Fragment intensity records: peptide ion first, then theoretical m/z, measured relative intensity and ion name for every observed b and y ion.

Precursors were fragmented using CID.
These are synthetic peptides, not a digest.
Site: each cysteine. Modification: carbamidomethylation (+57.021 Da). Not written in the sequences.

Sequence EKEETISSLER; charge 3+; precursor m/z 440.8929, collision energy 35
129.576 ... 0.02 (b2++)
175.119 ... 0.05 (y1)
194.097 ... 0.01 (b3++)
209.126 ... 0.02 (y3++)
252.642 ... 0.07 (y4++)
258.145 ... 0.01 (b2)
258.619 ... 0.01 (b4++)
296.158 ... 0.65 (y5++)
304.162 ... 0.19 (y2)
352.701 ... 0.08 (y6++)
365.685 ... 0.32 (b6++)
387.187 ... 0.02 (b3)
403.224 ... 0.03 (y7++)
409.201 ... 0.22 (b7++)
417.246 ... 0.34 (y3)
452.717 ... 0.04 (b8++)
467.746 ... 0.01 (y8++)
504.278 ... 0.37 (y4)
509.259 ... 0.07 (b9++)
516.230 ... 0.02 (b4)
532.267 ... 0.02 (y9++)
573.780 ... 0.06 (b10++)
591.310 ... 1.00 (y5)
596.314 ... 0.03 (y10++)
617.278 ... 0.11 (b5)
704.394 ... 0.05 (y6)
730.362 ... 0.14 (b6)
805.441 ... 0.01 (y7)
817.394 ... 0.02 (b7)
904.426 ... 0.01 (b8)

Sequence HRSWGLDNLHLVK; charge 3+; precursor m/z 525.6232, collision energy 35
147.113 ... 0.01 (y1)
147.587 ... 0.01 (b2++)
180.136 ... 0.01 (y3++)
191.103 ... 0.02 (b3++)
246.181 ... 0.12 (y2)
248.666 ... 0.02 (y4++)
284.143 ... 0.04 (b4++)
294.167 ... 0.05 (b2)
305.208 ... 0.02 (y5++)
312.654 ... 0.09 (b5++)
359.265 ... 0.12 (y3)
362.229 ... 0.11 (y6++)
369.196 ... 0.21 (b6++)
381.199 ... 0.03 (b3)
419.743 ... 0.12 (y7++)
426.709 ... 0.37 (b7++)
476.285 ... 0.08 (y8++)
483.731 ... 0.20 (b8++)
496.324 ... 0.33 (y4)
540.273 ... 0.19 (b9++)
567.279 ... 0.04 (b4)
597.835 ... 0.03 (y10++)
608.802 ... 0.68 (b10++)
609.408 ... 0.68 (y5)
624.300 ... 0.31 (b5)
641.351 ... 0.06 (y11++)
665.344 ... 0.77 (b11++)
714.878 ... 1.00 (b12++)
719.402 ... 0.08 (y12++)
723.451 ... 0.29 (y6)
737.384 ... 0.10 (b6)
838.478 ... 0.21 (y7)
852.411 ... 0.10 (b7)
951.562 ... 0.02 (y8)
966.454 ... 0.02 (b8)
1008.584 ... 0.02 (y9)
1079.538 ... 0.04 (b9)
1194.663 ... 0.01 (y10)
1281.695 ... 0.01 (y11)

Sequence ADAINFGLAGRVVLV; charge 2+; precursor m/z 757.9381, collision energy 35
231.170 ... 0.06 (y2)
258.108 ... 0.01 (b3)
330.239 ... 0.02 (y3)
357.237 ... 0.01 (y7++)
371.193 ... 0.02 (b4)
429.307 ... 0.02 (y4)
442.290 ... 0.01 (y9++)
485.235 ... 0.02 (b5)
543.788 ... 0.13 (b11++)
572.846 ... 0.01 (y11++)
585.408 ... 0.06 (y5)
593.322 ... 0.22 (b12++)
629.388 ... 0.14 (y12++)
632.304 ... 0.04 (b6)
642.430 ... 0.63 (y6)
642.857 ... 0.63 (b13++)
664.906 ... 0.01 (y13++)
689.325 ... 0.01 (b7)
699.399 ... 1.00 (b14++)
713.467 ... 0.15 (y7)
722.420 ... 0.01 (y14++)
802.409 ... 0.04 (b8)
826.551 ... 0.02 (y8)
873.446 ... 0.07 (b9)
883.572 ... 0.12 (y9)
930.468 ... 0.02 (b10)
1030.641 ... 0.06 (y10)
1086.569 ... 0.11 (b11)
1144.684 ... 0.07 (y11)
1185.637 ... 0.17 (b12)
1257.768 ... 0.01 (y12)
1284.706 ... 0.40 (b13)
1328.805 ... 0.01 (y13)
1397.790 ... 0.01 (b14)

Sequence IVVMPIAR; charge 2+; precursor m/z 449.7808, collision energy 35
175.119 ... 0.01 (y1)
213.160 ... 0.34 (b2)
228.650 ... 0.01 (y4++)
246.156 ... 0.01 (y2)
294.170 ... 0.01 (y5++)
312.228 ... 0.12 (b3)
343.705 ... 0.05 (y6++)
359.240 ... 0.01 (y3)
393.239 ... 0.01 (y7++)
443.269 ... 0.04 (b4)
456.293 ... 0.20 (y4)
540.321 ... 0.01 (b5)
587.333 ... 0.20 (y5)
653.405 ... 0.01 (b6)
686.402 ... 1.00 (y6)
724.443 ... 0.01 (b7)
785.470 ... 0.02 (y7)

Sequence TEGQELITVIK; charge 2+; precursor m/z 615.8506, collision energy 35
231.098 ... 0.27 (b2)
260.197 ... 0.08 (y2)
287.202 ... 0.01 (y5++)
288.119 ... 0.03 (b3)
359.265 ... 0.07 (y3)
408.265 ... 0.01 (y7++)
416.178 ... 0.08 (b4)
460.313 ... 0.45 (y4)
472.295 ... 0.01 (y8++)
500.806 ... 0.02 (y9++)
545.220 ... 0.07 (b5)
565.327 ... 0.03 (y10++)
573.397 ... 0.20 (y5)
658.304 ... 0.06 (b6)
686.481 ... 0.22 (y6)
771.388 ... 0.16 (b7)
815.524 ... 0.31 (y7)
872.436 ... 0.03 (b8)
943.582 ... 0.08 (y8)
971.504 ... 0.04 (b9)
1000.604 ... 1.00 (y9)
1084.589 ... 0.07 (b10)
1129.646 ... 0.01 (y10)

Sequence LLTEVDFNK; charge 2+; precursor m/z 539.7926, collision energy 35
227.175 ... 0.22 (b2)
261.156 ... 0.03 (y2)
262.129 ... 0.01 (y4++)
328.223 ... 0.10 (b3)
376.185 ... 0.01 (y6++)
408.224 ... 0.05 (y3)
426.709 ... 0.12 (y7++)
457.266 ... 0.05 (b4)
483.251 ... 0.03 (y8++)
523.251 ... 0.17 (y4)
556.334 ... 0.05 (b5)
622.320 ... 0.15 (y5)
671.361 ... 0.05 (b6)
751.362 ... 0.11 (y6)
818.429 ... 0.04 (b7)
852.410 ... 1.00 (y7)
932.472 ... 0.02 (b8)
965.494 ... 0.02 (y8)

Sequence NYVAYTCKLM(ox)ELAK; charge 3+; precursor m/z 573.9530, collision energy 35
166.121 ... 0.01 (y3++)
218.150 ... 0.01 (y2)
278.114 ... 0.10 (b2)
304.160 ... 0.01 (y5++)
331.234 ... 0.01 (y3)
377.182 ... 0.08 (b3)
424.749 ... 0.01 (y7++)
448.219 ... 0.01 (b4)
460.277 ... 0.02 (y4)
500.731 ... 0.01 (b8++)
555.288 ... 0.15 (y9++)
557.273 ... 0.03 (b9++)
607.312 ... 0.01 (y5)
611.282 ... 0.01 (b5)
630.791 ... 0.01 (b10++)
636.820 ... 0.10 (y10++)
672.339 ... 0.46 (y11++)
695.312 ... 0.01 (b11++)
720.396 ... 0.01 (y6)
721.873 ... 1.00 (y12++)
751.855 ... 0.01 (b12++)
787.373 ... 0.01 (b13++)
803.404 ... 0.04 (y13++)
848.491 ... 0.01 (y7)
872.361 ... 0.01 (b7)
1000.456 ... 0.01 (b8)
1109.569 ... 0.01 (y9)

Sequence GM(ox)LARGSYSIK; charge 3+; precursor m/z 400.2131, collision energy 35
147.113 ... 0.01 (y1)
174.118 ... 0.01 (y3++)
205.064 ... 0.10 (b2)
255.650 ... 0.01 (y4++)
260.197 ... 0.01 (y2)
273.147 ... 0.02 (b5++)
299.166 ... 0.01 (y5++)
301.658 ... 0.01 (b6++)
318.148 ... 0.03 (b3)
345.174 ... 0.01 (b7++)
347.229 ... 0.01 (y3)
389.185 ... 0.03 (b4)
405.727 ... 0.02 (y7++)
426.705 ... 0.01 (b8++)
441.246 ... 0.20 (y8++)
470.221 ... 0.01 (b9++)
497.788 ... 1.00 (y9++)
510.292 ... 0.02 (y4)
526.763 ... 0.04 (b10++)
545.286 ... 0.01 (b5)
571.305 ... 0.03 (y10++)
597.324 ... 0.01 (y5)
602.308 ... 0.01 (b6)
654.346 ... 0.02 (y6)
689.340 ... 0.01 (b7)
852.403 ... 0.01 (b8)
939.435 ... 0.01 (b9)

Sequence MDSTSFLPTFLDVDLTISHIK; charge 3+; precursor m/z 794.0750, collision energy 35
247.075 ... 0.04 (b2)
260.197 ... 0.01 (y2)
299.190 ... 0.01 (y5++)
334.107 ... 0.04 (b3)
397.256 ... 0.02 (y3)
406.255 ... 0.01 (y7++)
435.154 ... 0.02 (b4)
484.288 ... 0.05 (y4)
513.303 ... 0.01 (y9++)
522.186 ... 0.04 (b5)
570.817 ... 0.01 (y10++)
597.372 ... 0.04 (y5)
627.359 ... 0.02 (y11++)
669.255 ... 0.05 (b6)
698.420 ... 0.06 (y6)
751.417 ... 0.05 (y13++)
782.339 ... 0.68 (b7)
799.943 ... 0.11 (y14++)
811.504 ... 0.04 (y7)
856.485 ... 0.38 (y15++)
879.392 ... 0.01 (b8)
926.531 ... 0.07 (y8)
930.019 ... 1.00 (y16++)
973.535 ... 0.98 (y17++)
980.439 ... 0.01 (b9)
1024.059 ... 0.32 (y18++)
1025.599 ... 0.13 (y9)
1061.014 ... 0.03 (b19++)
1067.575 ... 0.79 (y19++)
1117.556 ... 0.03 (b20++)
1125.089 ... 0.31 (y20++)
1127.508 ... 0.01 (b10)
1140.626 ... 0.06 (y10)
1240.592 ... 0.01 (b11)
1253.710 ... 0.03 (y11)
1355.619 ... 0.01 (b12)
1400.778 ... 0.01 (y12)
1454.687 ... 0.01 (b13)
1501.826 ... 0.01 (y13)
1569.714 ... 0.01 (b14)
1598.879 ... 0.02 (y14)
1711.963 ... 0.01 (y15)
1783.846 ... 0.01 (b16)
1859.031 ... 0.01 (y16)
1896.930 ... 0.01 (b17)
1946.063 ... 0.01 (y17)